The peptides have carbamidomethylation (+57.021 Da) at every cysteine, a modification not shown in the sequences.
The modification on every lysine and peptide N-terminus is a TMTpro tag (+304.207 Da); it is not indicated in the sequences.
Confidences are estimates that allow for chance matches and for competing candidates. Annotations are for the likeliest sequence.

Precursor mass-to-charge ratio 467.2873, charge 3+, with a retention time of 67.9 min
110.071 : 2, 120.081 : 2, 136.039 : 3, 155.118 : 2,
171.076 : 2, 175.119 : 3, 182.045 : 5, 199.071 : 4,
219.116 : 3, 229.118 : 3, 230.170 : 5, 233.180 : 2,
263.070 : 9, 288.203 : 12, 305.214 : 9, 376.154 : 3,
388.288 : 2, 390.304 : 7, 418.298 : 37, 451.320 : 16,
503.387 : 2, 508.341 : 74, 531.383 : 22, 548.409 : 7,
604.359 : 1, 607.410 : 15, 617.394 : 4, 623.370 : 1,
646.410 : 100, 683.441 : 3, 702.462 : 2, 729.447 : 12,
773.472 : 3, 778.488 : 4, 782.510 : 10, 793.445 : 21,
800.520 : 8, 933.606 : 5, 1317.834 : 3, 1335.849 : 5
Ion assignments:
| m/z | ion |
|---|---|
| 451.320 | y1+ |
| 508.341 | y2+ |
| 607.410 | y3+ |
| 418.298 | b1+ |
| 531.383 | b2+ |
| 646.410 | b3+ |
| 793.445 | b4+ |
| 729.447 | b4-CH4SO+ |
| 390.304 | a1+ |
| 503.387 | a2+ |
| 229.118 | internal LD |
| 263.070 | internal DM[Oxidation] |
| 376.154 | internal LDM[Oxidation] |
| 305.214 | intact tag |
What it could be: {"LLDM[Oxidation]VGK": 0.99}
Theoretical neutral mass: 1398.8402 Da | Error: -0.1 ppm | Intensity explained: 77% | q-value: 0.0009 | Source protein: GTP-binding protein Rheb (Rheb, Q62639) | Protein positions: 103-109 | Species: Rattus norvegicus | Observed mass: 1398.840 Da

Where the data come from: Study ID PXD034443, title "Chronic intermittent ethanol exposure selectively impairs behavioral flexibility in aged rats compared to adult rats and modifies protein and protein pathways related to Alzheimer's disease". Sample source (organism): Rattus norvegicus. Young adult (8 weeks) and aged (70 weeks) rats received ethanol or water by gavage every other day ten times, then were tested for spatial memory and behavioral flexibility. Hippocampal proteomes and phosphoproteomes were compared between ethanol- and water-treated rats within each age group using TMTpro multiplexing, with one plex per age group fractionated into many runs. The proteins underwent trypsin digestion. Data acquired on Q Exactive HF.